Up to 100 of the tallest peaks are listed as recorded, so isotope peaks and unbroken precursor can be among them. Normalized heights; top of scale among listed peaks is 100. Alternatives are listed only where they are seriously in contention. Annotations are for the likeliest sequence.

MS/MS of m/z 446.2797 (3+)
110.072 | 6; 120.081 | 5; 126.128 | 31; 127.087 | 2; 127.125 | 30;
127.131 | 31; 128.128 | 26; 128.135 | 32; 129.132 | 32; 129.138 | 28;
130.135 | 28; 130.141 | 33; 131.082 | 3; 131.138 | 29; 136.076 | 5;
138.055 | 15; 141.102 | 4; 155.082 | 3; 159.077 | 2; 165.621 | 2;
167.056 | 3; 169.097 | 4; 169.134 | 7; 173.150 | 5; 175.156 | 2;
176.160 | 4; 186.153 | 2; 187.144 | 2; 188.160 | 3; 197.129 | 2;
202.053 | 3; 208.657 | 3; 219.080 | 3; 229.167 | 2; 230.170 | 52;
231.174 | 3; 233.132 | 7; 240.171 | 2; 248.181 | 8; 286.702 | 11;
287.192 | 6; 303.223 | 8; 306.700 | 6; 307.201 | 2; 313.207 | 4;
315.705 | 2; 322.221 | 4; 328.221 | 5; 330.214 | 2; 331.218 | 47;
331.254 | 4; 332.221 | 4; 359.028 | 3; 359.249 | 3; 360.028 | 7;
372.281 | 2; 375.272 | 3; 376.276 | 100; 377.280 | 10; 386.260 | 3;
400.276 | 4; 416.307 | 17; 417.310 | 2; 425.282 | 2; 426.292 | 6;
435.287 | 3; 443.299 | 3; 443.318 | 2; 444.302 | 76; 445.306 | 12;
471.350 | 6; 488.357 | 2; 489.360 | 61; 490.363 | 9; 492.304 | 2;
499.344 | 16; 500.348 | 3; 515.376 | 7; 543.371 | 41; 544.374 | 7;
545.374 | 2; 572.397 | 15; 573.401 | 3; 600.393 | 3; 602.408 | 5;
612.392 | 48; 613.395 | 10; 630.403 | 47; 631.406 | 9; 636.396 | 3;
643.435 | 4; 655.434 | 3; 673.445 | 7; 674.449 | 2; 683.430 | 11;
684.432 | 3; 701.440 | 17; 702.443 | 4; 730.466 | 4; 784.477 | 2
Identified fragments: reporter at 126.128; reporter at 127.125; reporter at 127.131; reporter at 128.128; reporter at 128.135; reporter at 129.132; reporter at 129.138; reporter at 130.135; reporter at 130.141; internal-SA-CO at 131.082; reporter at 131.138; internal-SA at 159.077; internal-AM(ox) at 219.080; intact tag at 230.170; intact tag M+1 at 231.174; a1 at 303.223; b1 at 331.218; b1 M+1 at 332.221; y1-NH3 at 359.249; y1 at 376.276; y1 M+1 at 377.280; a2 at 416.307; a2 M+1 at 417.310; b2-H2O at 426.292; b2 at 444.302; b2 M+1 at 445.306; y2-H2O at 471.350; y2 at 489.360; y2 M+1 at 490.363; a3 at 515.376; b3 at 543.371; b3 M+1 at 544.374; b3 M+2 at 545.374; y3-CH4SO at 572.397; y3-CH4SO M+1 at 573.401; a4 at 602.408; b4-H2O at 612.392; b4-H2O M+1 at 613.395; b4 at 630.403; b4 M+1 at 631.406; y3 at 636.396; y4-CH4SO at 643.435; a5 at 673.445; a5 M+1 at 674.449; b5-H2O at 683.430; b5-H2O M+1 at 684.432; b5 at 701.440; b5 M+1 at 702.443; y5-CH4SO at 730.466; b6-CH4SO at 784.477
Peptide matches:
  (tmt)-TIVSAM(ox)LK(tmt)	high, 99%
Mods: a TMT 6/10/11-plex tag on the N-terminus, oxidation on M6 and a TMT 6/10/11-plex tag on K8; Chemical formula: C54[13C]8H111N11[15N]2O16S; Theoretical neutral mass: 1335.8202 Da; Precursor error: -2.2 ppm; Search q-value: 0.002; Precursor neutral mass: 1335.817 Da; Residues whose order the peaks leave open: none

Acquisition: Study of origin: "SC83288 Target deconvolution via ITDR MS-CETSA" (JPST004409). This sample is of Plasmodium falciparum origin. Sample conditions: run type: fraction series; material: live cells; treatment: SC83288 dose series and vehicle (DMSO); thermal challenge temperature: 37 °C; TMT channels: 10-point SC83288 concentration range and DMSO; fraction: 8. Digest: trypsin. Note that the data were acquired on Q Exactive with HCD fragmentation.